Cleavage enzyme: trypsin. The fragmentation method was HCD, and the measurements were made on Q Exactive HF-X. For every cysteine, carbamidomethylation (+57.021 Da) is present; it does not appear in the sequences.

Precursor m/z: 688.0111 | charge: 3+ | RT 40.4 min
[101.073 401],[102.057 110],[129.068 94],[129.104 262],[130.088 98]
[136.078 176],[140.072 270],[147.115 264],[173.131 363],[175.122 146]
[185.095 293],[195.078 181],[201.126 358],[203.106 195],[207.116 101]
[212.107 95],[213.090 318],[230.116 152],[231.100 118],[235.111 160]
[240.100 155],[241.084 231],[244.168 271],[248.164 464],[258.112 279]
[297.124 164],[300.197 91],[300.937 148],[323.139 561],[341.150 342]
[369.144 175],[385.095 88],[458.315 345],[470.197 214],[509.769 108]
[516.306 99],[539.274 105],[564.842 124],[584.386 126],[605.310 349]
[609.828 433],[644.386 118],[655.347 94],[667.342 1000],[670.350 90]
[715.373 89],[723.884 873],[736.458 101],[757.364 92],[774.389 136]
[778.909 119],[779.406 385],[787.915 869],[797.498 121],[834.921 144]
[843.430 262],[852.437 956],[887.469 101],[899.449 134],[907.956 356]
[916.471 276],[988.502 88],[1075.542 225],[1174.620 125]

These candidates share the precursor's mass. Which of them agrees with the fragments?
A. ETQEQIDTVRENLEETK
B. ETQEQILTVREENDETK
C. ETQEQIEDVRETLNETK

The peptide is ETQEQIDTVRENLEETK (A). A count of matched b and y ions gives 10 for A, 8 for B and 8 for C.

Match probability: 0.99
Peak assignments:
ion	m/z
y1	147.115
y2	248.164
y8++	509.769
y10++	609.828
y11++	667.342
y12++	723.884
y13++	787.915
y14++	852.437
y15++	916.471
b2	231.100
y1-H2O	129.104
y1-NH3	130.088
y6-H2O	715.373
y13-H2O++	778.909
y13-NH3++	779.406
y14-H2O++	843.430
y15-NH3++	907.956
b2-H2O	213.090
b3-H2O	341.150
b4-H2O	470.197
a1	102.057
a2	203.106
internal TQ-H2O	212.107
internal TQ	230.116
internal QE-H2O	240.100
internal QE	258.112
imm(Q)	101.073
Looks chimeric with: SIVSTIQQEQNK (2+, m/z 687.87): b2 201.126, b3 300.197, y6 774.389, y7 887.469, y10 1174.620